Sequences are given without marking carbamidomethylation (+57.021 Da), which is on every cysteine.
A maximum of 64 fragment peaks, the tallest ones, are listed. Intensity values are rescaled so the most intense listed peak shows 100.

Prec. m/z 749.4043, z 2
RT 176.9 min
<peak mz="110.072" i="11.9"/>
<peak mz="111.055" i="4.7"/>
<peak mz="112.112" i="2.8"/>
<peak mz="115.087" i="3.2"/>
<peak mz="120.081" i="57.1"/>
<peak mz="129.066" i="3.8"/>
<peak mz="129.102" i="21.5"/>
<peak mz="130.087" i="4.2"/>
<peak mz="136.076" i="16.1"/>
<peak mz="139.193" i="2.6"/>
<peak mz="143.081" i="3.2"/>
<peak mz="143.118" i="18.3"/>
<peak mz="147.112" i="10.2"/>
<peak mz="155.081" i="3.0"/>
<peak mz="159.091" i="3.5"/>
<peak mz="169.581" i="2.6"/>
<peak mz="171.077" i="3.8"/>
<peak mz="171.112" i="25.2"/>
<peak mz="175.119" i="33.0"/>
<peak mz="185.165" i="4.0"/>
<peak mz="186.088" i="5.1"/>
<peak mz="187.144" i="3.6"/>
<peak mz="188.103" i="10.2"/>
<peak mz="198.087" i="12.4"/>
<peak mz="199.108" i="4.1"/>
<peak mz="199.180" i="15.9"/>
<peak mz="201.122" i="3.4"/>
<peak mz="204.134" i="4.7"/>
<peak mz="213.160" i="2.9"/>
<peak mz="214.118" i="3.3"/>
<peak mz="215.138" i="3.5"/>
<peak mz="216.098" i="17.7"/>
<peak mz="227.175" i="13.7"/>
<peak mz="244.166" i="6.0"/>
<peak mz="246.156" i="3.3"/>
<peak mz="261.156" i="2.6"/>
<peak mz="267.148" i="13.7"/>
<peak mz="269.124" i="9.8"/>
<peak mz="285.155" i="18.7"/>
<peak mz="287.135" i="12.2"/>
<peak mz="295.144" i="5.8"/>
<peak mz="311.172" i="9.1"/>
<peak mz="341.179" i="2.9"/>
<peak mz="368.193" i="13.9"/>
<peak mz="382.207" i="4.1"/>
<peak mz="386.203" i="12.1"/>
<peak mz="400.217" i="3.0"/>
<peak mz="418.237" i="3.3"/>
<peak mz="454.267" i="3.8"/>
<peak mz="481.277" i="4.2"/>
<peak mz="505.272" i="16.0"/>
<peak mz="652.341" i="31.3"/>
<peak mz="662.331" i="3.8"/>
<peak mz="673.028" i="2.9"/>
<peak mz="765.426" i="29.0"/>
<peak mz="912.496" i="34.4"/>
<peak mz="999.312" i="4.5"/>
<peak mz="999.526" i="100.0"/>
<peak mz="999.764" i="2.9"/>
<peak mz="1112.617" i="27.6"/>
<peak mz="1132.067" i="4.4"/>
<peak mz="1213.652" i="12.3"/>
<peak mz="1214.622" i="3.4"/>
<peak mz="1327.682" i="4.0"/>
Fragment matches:
115.087	AA-CO internal
120.081	F immonium
143.081	AA internal
143.118	a2+
171.112	b2+
175.119	y1+
186.088	AN internal
187.144	TL-CO internal
188.103	NT-CO internal
198.087	NT-H2O internal
201.122	LS internal
215.138	TL internal
216.098	NT internal
246.156	y2+
267.148	b3-H2O+
269.124	ANT-H2O internal
285.155	b3+
287.135	ANT internal
368.193	b4-H2O+
386.203	b4+
400.217	ANTL internal
418.237	y4+
481.277	b5-H2O+
505.272	y5+
652.341	y6+
765.426	y7+
912.496	y8+
999.526	y9+
1112.617	y10+
1213.652	y11+
Top candidate: VANTLSFLFSTAAR (confidence 99%)
Modifications: none
Theoretical neutral mass: 1496.7987 Da
Intensity explained: 73%
Backbone bonds with an ion: 11 of 13
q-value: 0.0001
Residues the ladder does not order: V1-A2, T11-A12

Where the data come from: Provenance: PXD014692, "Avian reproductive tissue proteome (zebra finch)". The biological source of the sample is Taeniopygia guttata. Experimental condition: run type: fraction series; extract: RIPA buffer protein extract, SDS-PAGE in-gel tryptic digest. The digest was prepared with trypsin. The measurements used Q Exactive as the mass spectrometer and HCD for fragmentation.